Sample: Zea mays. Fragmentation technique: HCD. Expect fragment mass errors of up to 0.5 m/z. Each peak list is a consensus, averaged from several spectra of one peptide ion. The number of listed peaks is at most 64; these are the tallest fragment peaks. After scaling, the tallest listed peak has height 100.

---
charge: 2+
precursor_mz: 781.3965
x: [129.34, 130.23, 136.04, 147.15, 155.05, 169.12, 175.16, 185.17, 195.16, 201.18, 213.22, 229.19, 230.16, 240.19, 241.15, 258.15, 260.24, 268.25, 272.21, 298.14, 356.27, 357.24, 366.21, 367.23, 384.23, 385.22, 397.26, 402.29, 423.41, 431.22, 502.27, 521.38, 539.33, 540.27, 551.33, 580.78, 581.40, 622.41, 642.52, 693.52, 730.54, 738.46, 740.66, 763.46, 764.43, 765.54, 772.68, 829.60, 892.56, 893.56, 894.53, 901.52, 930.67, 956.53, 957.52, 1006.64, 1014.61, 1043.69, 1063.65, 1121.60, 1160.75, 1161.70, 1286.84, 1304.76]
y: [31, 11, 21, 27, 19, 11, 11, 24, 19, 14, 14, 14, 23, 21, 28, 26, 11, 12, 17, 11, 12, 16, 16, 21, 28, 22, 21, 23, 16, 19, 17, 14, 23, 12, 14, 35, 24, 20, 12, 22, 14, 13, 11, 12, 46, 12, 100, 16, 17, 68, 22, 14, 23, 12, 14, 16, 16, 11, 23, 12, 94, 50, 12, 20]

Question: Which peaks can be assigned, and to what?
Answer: 147.15 (y1 +K), 260.24 (y2 +I), 423.41 (y3 +Y), 551.33 (y4 +Q), 622.41 (y5 +A), 693.52 (y6 +A), 764.43 (y7 +A), 893.56 (y8 +E), 1006.64 (y9 +L), 1063.65 (y10 +G), 1160.75 (y11 +P), 580.78 (y11^2), 1304.76 (y13 +GS), 258.15 (b2 +QE), 402.29 (b4 +GS), 240.19 (b2-H2O), 241.15 (b2-NH3), 298.14 (b3-NH3), 384.23 (b4-H2O), 539.33 (b6-NH3), 1121.60 (b12-H2O), 230.16 (a2), 772.68 (parent-H2O^2), 136.04 (Y immonium), 765.54 (y7 isotope), 894.53 (y8 isotope), 1161.70 (y11 isotope)

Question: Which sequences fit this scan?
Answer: QEGSPGLEAAAQYIK (0.99)

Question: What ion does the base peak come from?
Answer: Ion parent-H2O^2 is the peak at m/z 772.68: the whole peptide after loss of water.

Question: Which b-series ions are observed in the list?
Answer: b2 and b4.

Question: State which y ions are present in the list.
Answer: y1, y2, y3, y4, y5, y6, y7, y8, y9, y10, y11 and y13.